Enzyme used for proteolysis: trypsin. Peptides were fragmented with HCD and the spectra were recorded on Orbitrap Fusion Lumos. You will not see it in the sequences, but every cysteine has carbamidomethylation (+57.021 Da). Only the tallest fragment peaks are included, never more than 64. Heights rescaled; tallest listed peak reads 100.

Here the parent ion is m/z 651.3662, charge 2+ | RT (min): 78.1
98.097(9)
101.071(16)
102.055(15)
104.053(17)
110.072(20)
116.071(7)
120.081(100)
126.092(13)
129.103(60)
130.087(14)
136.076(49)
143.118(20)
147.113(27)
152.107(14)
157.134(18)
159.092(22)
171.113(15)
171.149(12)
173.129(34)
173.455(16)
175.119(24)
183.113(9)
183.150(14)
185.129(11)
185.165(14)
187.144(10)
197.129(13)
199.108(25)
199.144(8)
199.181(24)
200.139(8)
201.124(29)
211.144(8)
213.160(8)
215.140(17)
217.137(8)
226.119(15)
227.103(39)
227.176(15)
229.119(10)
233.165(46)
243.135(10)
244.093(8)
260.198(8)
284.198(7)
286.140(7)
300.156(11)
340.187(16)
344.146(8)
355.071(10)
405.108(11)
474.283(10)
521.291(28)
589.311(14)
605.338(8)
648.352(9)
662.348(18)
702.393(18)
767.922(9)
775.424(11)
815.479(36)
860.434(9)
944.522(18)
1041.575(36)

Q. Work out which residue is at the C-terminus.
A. That is arginine (R).

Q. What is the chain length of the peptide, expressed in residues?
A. It has 10 residues.

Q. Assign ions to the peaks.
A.
175.119 y1 +R
474.283 y3 +LW
589.311 y4 +D
702.393 y5 +I
815.479 y6 +L
944.522 y7 +E
1041.575 y8 +P
521.291 y8^2
233.165 a2
340.187 int(IPE)
102.055 Imm-E
120.081 Imm-F
159.092 Imm-W

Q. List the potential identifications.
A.
- FIPELIDLWR [0.99]

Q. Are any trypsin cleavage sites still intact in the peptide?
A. No missed cleavages.

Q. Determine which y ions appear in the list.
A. y1, y3, y4, y5, y6, y7 and y8.

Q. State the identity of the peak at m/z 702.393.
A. Ion y5 is the peak at m/z 702.393: the last 5 residues (IDLWR), charge 1+.

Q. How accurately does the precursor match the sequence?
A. The calculated value is m/z 651.3663, and the resulting error is -0.1 ppm.